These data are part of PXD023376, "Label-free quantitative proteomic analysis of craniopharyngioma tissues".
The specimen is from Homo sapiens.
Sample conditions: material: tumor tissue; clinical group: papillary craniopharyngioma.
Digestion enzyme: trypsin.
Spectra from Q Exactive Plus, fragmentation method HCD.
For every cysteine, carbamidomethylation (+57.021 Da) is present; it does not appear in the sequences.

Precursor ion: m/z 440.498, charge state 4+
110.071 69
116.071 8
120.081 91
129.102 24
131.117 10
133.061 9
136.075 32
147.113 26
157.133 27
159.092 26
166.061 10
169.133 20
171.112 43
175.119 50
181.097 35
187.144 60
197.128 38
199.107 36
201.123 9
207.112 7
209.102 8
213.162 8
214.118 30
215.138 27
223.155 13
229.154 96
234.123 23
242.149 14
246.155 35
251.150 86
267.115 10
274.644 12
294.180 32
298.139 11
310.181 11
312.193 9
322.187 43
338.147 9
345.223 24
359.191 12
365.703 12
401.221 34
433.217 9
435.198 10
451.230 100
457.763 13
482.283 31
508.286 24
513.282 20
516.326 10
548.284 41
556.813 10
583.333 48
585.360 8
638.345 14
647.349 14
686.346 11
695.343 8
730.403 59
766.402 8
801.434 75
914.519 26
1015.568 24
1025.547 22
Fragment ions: 175.12 [y1] | 246.16 [y2] | 345.22 [y3] | 482.28 [y4] | 583.33 [y5] | 730.40 [y6] | 365.70 [y6++] | 801.43 [y7] | 401.22 [y7++] | 914.52 [y8] | 457.76 [y8++] | 1015.57 [y9] | 508.29 [y9++] | 556.81 [y10++] | 251.15 [b2] | 322.19 [b3] | 451.23 [b4] | 548.28 [b5] | 274.64 [b5++] | 647.35 [b6] | 433.22 [b4-H2O] | 223.16 [a2] | 169.13 [internal PV-CO] | 171.11 [internal VA] | 181.10 [internal PT-H2O] | 187.14 [internal TL-CO] | 197.13 [internal PV] | 199.11 [internal PT] | 209.10 [internal HA] | 215.14 [internal TL] | 294.18 [internal PVP] | 298.14 [internal AEP] | 312.19 [internal PTL] | 338.15 [internal HAE] | 435.20 [internal HAEP] | 110.07 [imm(H)] | 120.08 [imm(F)]
Candidates, best first: {"LHAEPVPTLAFTHVAR": "very strong"}
Modified residues: none | Elemental formula: C81H127N23O21 | Calculated mass: 1757.9577 Da | Backbone bonds with an ion: 14 of 15 | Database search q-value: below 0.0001 | Protein: Sialoadhesin (SIGLEC1, Q9BZZ2) | Protein positions: 1488-1503 | Species: Homo sapiens | Observed mass: 1757.963 Da | Residues the ladder does not order: L1-H2